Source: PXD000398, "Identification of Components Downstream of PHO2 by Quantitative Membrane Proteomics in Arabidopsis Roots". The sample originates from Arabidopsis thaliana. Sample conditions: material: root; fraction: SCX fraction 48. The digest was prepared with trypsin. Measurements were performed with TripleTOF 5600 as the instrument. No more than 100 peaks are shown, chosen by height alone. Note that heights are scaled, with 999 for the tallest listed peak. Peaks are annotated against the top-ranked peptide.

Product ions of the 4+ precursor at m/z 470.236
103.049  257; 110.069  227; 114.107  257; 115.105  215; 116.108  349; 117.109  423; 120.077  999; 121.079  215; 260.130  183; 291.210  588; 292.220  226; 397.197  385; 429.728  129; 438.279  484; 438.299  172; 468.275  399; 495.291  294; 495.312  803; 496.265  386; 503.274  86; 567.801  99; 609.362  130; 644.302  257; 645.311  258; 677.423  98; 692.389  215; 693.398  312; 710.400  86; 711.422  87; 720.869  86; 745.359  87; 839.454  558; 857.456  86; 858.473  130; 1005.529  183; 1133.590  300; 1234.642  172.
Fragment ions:
y1+	291.210
y2+	438.279
y3+	495.312
y4+	644.302
y5+	745.359
b2+	397.197
b3+	496.265
b4+	609.362
b5+	710.400
b6+	857.456
b8+	1133.590
b9+	1234.642
b5-H2O+	692.389
b6-H2O+	839.454
a3+	468.275
Imm-H	110.069
tag reporter	114.107
tag reporter	115.105
tag reporter	116.108
tag reporter	117.109
Top candidate: [iTRAQ4plex]-DHVLTFFETC[Methylthio]GFK[iTRAQ4plex] (confidence 99%)
Modified residues: an iTRAQ 4-plex tag on the N-terminus, methylthio (MMTS) blocking on C10 and an iTRAQ 4-plex tag on K13
Elemental formula: C81[13C]6H128N18[15N]2O22S2
Monoisotopic mass: 1876.9095 Da
Intensity explained: 63%
Bond coverage: 10 of 12
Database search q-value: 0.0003
Observed mass: 1876.915 Da
Residues the ladder does not order: D1-H2, F7-E8